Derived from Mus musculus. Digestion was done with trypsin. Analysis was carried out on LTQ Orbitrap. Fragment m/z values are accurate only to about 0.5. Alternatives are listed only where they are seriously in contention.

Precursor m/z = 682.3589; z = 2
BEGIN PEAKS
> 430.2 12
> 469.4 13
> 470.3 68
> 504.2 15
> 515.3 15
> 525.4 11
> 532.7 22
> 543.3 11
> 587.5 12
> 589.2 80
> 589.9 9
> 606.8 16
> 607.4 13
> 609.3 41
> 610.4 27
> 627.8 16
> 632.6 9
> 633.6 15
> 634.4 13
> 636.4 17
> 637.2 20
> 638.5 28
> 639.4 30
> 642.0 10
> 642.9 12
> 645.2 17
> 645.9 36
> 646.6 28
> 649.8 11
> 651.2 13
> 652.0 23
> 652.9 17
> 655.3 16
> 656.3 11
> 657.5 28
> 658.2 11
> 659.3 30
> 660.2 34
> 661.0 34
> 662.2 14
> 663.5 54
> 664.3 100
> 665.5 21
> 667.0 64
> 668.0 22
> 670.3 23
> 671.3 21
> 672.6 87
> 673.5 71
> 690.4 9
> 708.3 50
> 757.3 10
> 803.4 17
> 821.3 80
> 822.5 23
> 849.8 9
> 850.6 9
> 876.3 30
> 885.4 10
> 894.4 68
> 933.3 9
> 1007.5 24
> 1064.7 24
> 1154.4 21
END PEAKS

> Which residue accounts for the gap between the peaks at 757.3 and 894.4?
Observed difference: 137.1. Matching residue: histidine (H). Residue mass: 137.1.

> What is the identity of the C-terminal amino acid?
K = lysine.

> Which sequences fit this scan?
GELGWLTHPYGK[Label:13C(6)]
Estimated confidence: 99%
Also possible: none close

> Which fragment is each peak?
470.3 -> y_4; 504.2 -> y_8^2; 515.3 -> a_5; 532.7 -> y_9^2; 543.3 -> b_5; 589.2 -> y_10^2 or y_5-H2O; 607.4 -> y_5; 690.4 -> y_6-H2O; 708.3 -> y_6; 757.3 -> b_7; 803.4 -> y_7-H2O; 821.3 -> y_7; 822.5 -> y_7 iso1; 876.3 -> b_8-H2O; 894.4 -> b_8; 1007.5 -> y_8; 1064.7 -> y_9

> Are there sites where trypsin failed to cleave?
None present.